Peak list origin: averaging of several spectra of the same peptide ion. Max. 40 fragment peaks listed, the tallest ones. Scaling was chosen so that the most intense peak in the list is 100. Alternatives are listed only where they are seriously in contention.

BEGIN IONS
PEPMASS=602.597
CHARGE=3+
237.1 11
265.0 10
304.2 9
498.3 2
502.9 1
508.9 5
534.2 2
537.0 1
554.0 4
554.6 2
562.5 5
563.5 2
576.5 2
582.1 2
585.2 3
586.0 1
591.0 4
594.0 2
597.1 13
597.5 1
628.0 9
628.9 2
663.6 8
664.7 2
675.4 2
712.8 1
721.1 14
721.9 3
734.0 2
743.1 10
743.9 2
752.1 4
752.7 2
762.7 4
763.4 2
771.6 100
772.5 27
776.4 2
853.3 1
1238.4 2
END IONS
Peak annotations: a2 = 237.1; b2 = 265.0; y2 = 304.2; y9 2+ = 562.5; y10 2+ = 628.0; y11 2+ = 663.6; y12 2+ = 721.1; b13-H2O 2+ = 743.1; b13 2+ = 752.1; y13 2+ = 771.6
Sequences that fit: {"TYTDAMQNYNGKDER": "99%"}
Modified residues: none | Intensity explained: 64% | Bonds covered: 6 of 14

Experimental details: The sample analysed here came from Rattus norvegicus. Fragmentation type: CID. Fragment tolerance: 0.5 m/z.